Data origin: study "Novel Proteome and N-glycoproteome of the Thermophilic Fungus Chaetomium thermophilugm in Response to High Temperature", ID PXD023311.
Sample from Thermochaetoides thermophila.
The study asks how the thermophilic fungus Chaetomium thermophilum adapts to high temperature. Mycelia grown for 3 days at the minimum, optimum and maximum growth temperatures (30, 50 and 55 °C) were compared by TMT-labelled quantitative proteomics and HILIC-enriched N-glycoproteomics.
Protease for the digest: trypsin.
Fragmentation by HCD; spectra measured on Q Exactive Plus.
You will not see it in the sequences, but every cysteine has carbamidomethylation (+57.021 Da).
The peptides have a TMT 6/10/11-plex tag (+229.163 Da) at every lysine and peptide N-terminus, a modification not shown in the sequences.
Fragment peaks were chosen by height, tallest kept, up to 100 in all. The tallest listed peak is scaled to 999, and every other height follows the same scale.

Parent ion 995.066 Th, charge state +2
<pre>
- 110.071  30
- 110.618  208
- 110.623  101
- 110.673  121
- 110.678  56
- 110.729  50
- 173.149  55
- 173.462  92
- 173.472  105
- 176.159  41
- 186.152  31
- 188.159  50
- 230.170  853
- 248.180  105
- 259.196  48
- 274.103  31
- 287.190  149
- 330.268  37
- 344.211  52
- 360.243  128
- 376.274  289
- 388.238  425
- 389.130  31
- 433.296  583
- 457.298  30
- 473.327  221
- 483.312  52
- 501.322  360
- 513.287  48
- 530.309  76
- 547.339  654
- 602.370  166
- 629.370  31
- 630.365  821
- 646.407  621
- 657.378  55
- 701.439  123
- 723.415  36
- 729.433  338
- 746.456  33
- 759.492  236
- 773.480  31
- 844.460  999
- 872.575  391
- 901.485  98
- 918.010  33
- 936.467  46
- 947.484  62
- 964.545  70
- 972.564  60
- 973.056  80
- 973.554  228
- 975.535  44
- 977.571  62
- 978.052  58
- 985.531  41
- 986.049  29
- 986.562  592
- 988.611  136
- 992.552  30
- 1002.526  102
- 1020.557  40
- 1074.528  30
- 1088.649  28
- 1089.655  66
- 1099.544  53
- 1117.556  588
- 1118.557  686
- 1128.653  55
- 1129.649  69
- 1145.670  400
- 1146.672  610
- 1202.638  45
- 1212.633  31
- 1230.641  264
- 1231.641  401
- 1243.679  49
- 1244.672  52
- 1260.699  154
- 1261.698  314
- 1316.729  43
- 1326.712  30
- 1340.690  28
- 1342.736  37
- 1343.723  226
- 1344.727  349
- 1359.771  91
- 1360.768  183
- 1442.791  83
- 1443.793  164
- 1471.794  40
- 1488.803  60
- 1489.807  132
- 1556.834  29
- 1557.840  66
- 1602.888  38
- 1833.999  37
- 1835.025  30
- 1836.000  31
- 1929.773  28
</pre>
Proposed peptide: GTIEVDGTDLIVNGK - near certain, 99%
Formula: C81[13C]8H151N19[15N]2O29
Calculated monoisotopic mass: 1988.1196 Da
Intensity explained: 68%
Source protein: Glyceraldehyde-3-phosphate dehydrogenase (CTHT_0004880, G0RXZ8)
Species: Chaetomium thermophilum
Ions assigned: 230.170 cleaved tag, 259.196 a1, 274.103 internal DGT, 287.190 b1, 360.243 a2, 376.274 y1, 388.238 b2, 389.130 internal DGTD, 433.296 y2, 473.327 a3, 483.312 b3-H2O, 501.322 b3, 530.309 y3-NH3, 547.339 y3, 602.370 a4, 630.365 b4, 646.407 y4, 701.439 a5, 729.433 b5, 759.492 y5, 844.460 b6, 872.575 y6, 901.485 b7, 1002.526 b8, 1088.649 y8, 1099.544 b9-H2O, 1117.556 b9, 1118.557 b9 isotope, 1128.653 y9-NH3, 1129.649 y9-NH3 isotope, 1145.670 y9, 1202.638 a10, 1212.633 b10-H2O, 1230.641 b10, 1243.679 y10-NH3, 1244.672 y10-NH3 isotope, 1260.699 y10, 1342.736 y11-NH3, 1343.723 b11, 1344.727 b11 isotope, 1359.771 y11, 1442.791 b12, 1471.794 y12-NH3, 1488.803 y12, 1556.834 b13